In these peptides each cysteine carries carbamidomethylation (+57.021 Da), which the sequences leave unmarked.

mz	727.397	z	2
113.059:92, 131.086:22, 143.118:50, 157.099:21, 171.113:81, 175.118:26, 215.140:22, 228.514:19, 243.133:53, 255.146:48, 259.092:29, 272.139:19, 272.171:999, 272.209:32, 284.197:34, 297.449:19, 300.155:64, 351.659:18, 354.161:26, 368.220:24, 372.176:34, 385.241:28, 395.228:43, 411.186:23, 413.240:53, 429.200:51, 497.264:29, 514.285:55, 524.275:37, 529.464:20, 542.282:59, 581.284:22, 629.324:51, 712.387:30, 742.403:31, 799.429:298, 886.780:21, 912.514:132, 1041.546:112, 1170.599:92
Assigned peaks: {"272.171": "y2", "799.429": "y7", "912.514": "y8", "1041.546": "y9", "1170.599": "y10", "171.113": "b2", "300.155": "internal GLE", "542.282": "b5", "514.285": "a5", "243.133": "internal LE", "413.240": "b4", "429.200": "internal GLEE", "629.324": "y5", "143.118": "a2", "255.146": "y2-NH3", "395.228": "b4-H2O", "524.275": "b5-H2O", "284.197": "b3", "372.176": "internal LEE", "742.403": "y6", "712.387": "b7", "259.092": "internal EE", "385.241": "a4", "175.118": "y1", "215.140": "internal LE-CO"}
Possible sequences:
- LGLEELGIELDPR, very strong, 99%
Elemental formula: C64H108N16O22
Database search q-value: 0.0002
Source protein: Dihydrolipoyl dehydrogenase, mitochondrial (DLD, P09622)
Residues: 322-334
Measured neutral mass: 1452.779 Da
Specificity: one end was not made by the enzyme

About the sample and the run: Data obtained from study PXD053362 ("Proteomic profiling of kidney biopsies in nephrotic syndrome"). The sample is from Homo sapiens. The sample: material: laser-microdissected kidney biopsy tissue (FFPE); clinical group: idiopathic nephrotic syndrome. The protease used was trypsin. Mass spectrometer Orbitrap Exploris 480, fragmentation HCD.